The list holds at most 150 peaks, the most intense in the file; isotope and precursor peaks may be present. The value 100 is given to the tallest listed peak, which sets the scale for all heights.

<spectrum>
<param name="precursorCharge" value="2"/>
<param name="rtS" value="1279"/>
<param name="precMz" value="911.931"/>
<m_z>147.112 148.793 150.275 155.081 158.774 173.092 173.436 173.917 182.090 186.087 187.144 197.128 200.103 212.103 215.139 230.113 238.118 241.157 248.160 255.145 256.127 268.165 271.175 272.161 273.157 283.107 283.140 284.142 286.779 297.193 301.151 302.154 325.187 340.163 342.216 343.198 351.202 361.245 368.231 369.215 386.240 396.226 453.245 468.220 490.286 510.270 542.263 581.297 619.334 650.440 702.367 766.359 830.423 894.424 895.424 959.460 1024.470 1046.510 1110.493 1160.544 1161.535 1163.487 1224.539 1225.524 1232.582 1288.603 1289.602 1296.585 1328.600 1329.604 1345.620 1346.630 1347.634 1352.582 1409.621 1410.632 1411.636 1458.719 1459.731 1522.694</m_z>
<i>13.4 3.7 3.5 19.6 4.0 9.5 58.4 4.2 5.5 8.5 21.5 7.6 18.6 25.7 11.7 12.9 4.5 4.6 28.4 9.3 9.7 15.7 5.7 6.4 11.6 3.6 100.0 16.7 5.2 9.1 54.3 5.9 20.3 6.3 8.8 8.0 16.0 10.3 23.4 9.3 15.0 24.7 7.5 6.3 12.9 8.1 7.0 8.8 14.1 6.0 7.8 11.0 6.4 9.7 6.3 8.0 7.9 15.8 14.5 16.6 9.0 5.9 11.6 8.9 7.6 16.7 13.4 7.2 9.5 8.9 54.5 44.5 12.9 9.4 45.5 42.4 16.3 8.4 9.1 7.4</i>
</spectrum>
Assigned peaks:
mz,ion
147.11,y1
155.08,internal AT-H2O
173.09,internal AT
182.09,b3-H2O
186.09,internal AN
187.14,internal TI-CO
197.13,internal TI-H2O
200.10,b3
212.10,internal GAT-H2O
215.14,internal TI
230.11,internal GAT
248.16,y2
272.16,internal TIG
273.16,a4
283.14,b4-H2O
284.14,b4-H2O isotope
301.15,b4
302.15,b4 isotope
343.20,internal GATI
361.25,y3
396.23,b5-H2O
453.25,b6-H2O
490.29,y4
510.27,b7-H2O
581.30,b8-H2O
619.33,y5
702.37,y6-CH4SO
766.36,y6
830.42,y7-CH4SO
894.42,y7
895.42,y7 isotope
959.46,y8-CH4SO
1110.49,y9
1160.54,y10-CH4SO
1224.54,y10
1288.60,y12-CH4SO
1289.60,y12-CH4SO isotope
1345.62,y13-CH4SO
1346.63,y13-CH4SO isotope
1347.63,y13-CH4SO 2nd isotope
1352.58,y12
1409.62,y13
1410.63,y13 isotope
1411.64,y13 2nd isotope
1522.69,y14
Rank 1: AGATIGGANSEQM[Oxidation]EEITK, high, 99%
Molecular formula: C73H123N21O31S
Matched intensity: 70%
Backbone bonds with an ion: 13 of 17
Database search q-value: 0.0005
Measured neutral mass: 1821.847 Da
Residues the ladder does not order: A1-A3, G7-A8, S10-E11

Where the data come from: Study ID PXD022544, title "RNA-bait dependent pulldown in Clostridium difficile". Taxonomy: Clostridioides difficile 630. Conditions of this sample: strain: 630; material: cell lysate; extract: RNA-bait pull-down eluate (streptavidin beads). Protease: trypsin. The spectra come from Orbitrap Fusion, and fragmentation was by HCD.